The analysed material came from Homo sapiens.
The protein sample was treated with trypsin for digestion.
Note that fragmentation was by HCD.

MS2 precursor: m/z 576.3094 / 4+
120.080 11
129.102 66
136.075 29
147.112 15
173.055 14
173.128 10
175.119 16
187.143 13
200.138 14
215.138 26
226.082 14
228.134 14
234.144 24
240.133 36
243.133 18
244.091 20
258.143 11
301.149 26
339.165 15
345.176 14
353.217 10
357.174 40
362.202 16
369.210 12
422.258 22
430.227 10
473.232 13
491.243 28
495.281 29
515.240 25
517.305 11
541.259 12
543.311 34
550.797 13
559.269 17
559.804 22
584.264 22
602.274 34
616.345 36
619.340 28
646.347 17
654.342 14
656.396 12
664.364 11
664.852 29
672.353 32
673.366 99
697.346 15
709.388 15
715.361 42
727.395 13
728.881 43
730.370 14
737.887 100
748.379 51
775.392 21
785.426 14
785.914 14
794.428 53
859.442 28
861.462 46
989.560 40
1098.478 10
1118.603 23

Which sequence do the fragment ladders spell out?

The 4+ precursor ion, m/z 576.3094, has neutral mass 2301.208 Da.

Start at 19.018 (water plus a proton) and follow the y series from the C-terminus:
y1 147.112: +128.094 = K
y2 234.144: +87.032 = S
y3 362.202: +128.058 = Q
y4 491.243: +129.041 = E
y5 619.340: +128.097 = K
y6 748.379: +129.039 = E
y7 861.462: +113.083 = L/I
y8 989.560: +128.098 = K
y9 1118.603: +129.043 = E
Final y -> MH+: 1183.61 = a gap (residues unknown)

b ladder, read from the N-terminal end, beginning with a proton (1.007):
b? 173.055: +172.048 = maybe D + G; order not shown
b? 301.149: +128.094 = K
b? 515.240: +214.091 = maybe D + V; order not shown
b? 602.274: +87.034 = S
b? 715.361: +113.087 = L/I

Across the two ladders, b 715.361 to the complement of y 1118.603: 469.26 = a gap (residues unknown)

That gives {172.048}K{214.091}SL{469.26}EKLEKEQSK; these steps do not settle the rest. I and L are not distinguished.

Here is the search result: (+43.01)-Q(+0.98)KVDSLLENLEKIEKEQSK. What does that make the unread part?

- (+43.01)-Q(+0.98): calculated 172.048, observed 172.048
- VD: calculated 214.095, observed 214.091
- LENL: calculated 469.254, observed 469.26
The peptide's calculated mass is 2301.206 Da.

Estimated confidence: high, 99%
Fragment ions: 147.112 is y1, 234.144 is y2, 362.202 is y3, 491.243 is y4, 619.340 is y5, 748.379 is y6, 861.462 is y7, 989.560 is y8, 495.281 is y8^2+, 1118.603 is y9, 559.804 is y9^2+, 616.345 is y10^2+, 673.366 is y11^2+, 737.887 is y12^2+, 794.428 is y13^2+, 173.055 is b1, 301.149 is b2, 515.240 is b4, 602.274 is b5, 715.361 is b6, 129.102 is y1-H2O, 345.176 is y3-NH3, 473.232 is y4-H2O, 730.370 is y6-H2O, 550.797 is y9-H2O^2+, 664.364 is y11-H2O^2+, 664.852 is y11-NH3^2+, 728.881 is y12-H2O^2+, 785.426 is y13-H2O^2+, 785.914 is y13-NH3^2+, 584.264 is b5-H2O, 697.346 is b6-H2O, 200.138 is internal NL-CO, 215.138 is internal LE-CO, 226.082 is internal EN-H2O, 228.134 is internal NL, 240.133 is internal EK-H2O, 243.133 is internal LE, 244.091 is internal EN, 258.143 is internal EK, 339.165 is internal LEN-H2O, 357.174 is internal LEN, 430.227 is internal KVDS